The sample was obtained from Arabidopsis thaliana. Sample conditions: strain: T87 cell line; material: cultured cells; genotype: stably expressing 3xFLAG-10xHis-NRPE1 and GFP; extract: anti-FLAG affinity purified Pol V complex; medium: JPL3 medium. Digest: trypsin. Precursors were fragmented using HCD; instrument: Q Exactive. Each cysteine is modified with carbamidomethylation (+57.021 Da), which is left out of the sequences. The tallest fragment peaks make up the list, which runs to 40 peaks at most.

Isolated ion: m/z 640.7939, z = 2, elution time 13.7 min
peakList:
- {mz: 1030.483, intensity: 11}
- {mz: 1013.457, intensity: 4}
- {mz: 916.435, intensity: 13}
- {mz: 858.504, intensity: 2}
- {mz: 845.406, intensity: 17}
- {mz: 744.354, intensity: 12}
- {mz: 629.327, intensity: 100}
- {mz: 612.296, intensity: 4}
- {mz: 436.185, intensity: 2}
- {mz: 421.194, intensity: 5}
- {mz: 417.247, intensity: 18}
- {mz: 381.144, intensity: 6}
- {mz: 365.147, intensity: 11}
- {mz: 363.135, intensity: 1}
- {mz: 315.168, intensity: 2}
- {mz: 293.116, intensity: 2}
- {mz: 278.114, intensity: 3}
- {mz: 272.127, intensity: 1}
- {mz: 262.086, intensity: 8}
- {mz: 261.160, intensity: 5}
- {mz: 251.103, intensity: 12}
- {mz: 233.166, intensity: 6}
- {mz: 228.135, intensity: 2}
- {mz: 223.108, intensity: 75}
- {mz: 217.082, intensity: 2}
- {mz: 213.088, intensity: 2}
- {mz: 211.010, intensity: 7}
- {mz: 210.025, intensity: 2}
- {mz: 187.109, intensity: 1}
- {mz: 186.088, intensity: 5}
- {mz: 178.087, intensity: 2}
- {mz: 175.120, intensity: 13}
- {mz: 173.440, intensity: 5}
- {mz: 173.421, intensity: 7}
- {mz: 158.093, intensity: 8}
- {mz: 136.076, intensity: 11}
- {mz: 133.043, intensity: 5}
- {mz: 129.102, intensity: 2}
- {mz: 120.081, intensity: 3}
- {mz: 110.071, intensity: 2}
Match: SYNATDPDLER
ID confidence: 0.99
Modifications: none; Molecular formula: C53H81N15O22; Precursor mass error: +4.0 ppm; Explained intensity: 81%; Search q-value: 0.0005; Observed mass: 1279.573 Da; Residues the ladder does not order: S1-Y2, P7-D8, L9-E10
What each peak is: {"Imm-Y": 136.076, "y(1)-NH3": 158.093, "y(1)": 175.120, "internal NA": 186.088, "internal DP": 213.088, "internal TD": 217.082, "a(2)": 223.108, "b(2)": 251.103, "internal YN": 278.114, "y(5)^2+": 315.168, "b(3)": 365.147, "y(3)": 417.247, "b(4)": 436.185, "y(5)-NH3": 612.296, "y(5)": 629.327, "y(6)": 744.354, "y(7)": 845.406, "y(8)": 916.435, "y(9)-NH3": 1013.457, "y(9)": 1030.483}